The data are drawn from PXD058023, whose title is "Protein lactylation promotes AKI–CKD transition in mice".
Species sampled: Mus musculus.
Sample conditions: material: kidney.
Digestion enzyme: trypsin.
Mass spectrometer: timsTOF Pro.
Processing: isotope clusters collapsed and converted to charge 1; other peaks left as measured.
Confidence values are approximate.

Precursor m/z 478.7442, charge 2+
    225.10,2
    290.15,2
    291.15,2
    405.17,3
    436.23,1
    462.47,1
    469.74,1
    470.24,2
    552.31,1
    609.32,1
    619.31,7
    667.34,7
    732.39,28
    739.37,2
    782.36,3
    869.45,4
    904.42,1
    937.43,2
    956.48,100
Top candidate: SHLK(hib)DDR (0.90)
Mods: hydroxyisobutyrylation on K4
Theoretical neutral mass: 955.4723 Da
Intensity explained: 93%
Cleavages seen: 6 of 6
From protein: Cingulin-like protein 1 (Cgnl1, Q6AW69)
Position in protein: 1049-1055
Neutral mass: 955.474 Da
Annotated peaks: p (956.48) | y5 (732.39) | b5 (667.34) | y4 (619.31) | y6 (869.45) | y3 (405.17) | b6 (782.36) | b2 (225.10) | y2 (290.15) | b4 (552.31) | p-H2O^2 (469.74)